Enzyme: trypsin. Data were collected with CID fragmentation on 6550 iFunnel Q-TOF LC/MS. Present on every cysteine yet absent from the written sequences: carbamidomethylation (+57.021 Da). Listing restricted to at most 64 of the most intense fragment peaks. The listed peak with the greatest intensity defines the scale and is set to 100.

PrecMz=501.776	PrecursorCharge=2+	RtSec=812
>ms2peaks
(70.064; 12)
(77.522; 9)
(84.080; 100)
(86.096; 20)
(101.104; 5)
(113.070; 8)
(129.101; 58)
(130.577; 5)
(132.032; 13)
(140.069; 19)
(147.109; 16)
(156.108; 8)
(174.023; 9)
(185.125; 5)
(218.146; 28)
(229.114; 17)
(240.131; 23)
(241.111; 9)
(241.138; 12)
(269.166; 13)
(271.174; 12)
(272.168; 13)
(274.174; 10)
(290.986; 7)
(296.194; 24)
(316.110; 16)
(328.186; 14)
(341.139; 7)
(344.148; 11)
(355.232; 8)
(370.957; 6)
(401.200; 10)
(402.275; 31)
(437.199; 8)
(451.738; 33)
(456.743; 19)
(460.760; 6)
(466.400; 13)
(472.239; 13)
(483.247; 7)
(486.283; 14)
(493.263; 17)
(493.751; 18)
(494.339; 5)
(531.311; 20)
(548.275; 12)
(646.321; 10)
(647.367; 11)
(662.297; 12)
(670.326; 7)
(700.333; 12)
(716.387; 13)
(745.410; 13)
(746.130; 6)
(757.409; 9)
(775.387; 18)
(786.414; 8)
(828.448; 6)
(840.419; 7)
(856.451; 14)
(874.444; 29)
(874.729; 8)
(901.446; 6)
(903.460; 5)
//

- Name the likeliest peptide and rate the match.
  KEVDEAIAK, 0.99

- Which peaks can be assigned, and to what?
  84.080 [imm. K-NH3]; 86.096 [imm. L/I]; 129.101 [y1-H2O]; 218.146 [y2]; 240.131 [b2-H2O]; 316.110 [int DEA]; 402.275 [y4]; 472.239 [b4]; 493.263 [precursor-NH3 2+]; 531.311 [y5]; 745.410 [y7]; 828.448 [a8]; 856.451 [b8]; 874.444 [y8]

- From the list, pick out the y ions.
  y2, y4, y5, y7 and y8.

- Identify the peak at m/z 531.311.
  At m/z 531.311: y5, corresponding to the last 5 residues (EAIAK), charge 1+.

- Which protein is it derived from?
  Pyruvate dehydrogenase E1 component subunit alpha (L484_027852, W9RNK6, Morus notabilis), residues 278 to 286; the same sequence is also encoded elsewhere (other genes: 1).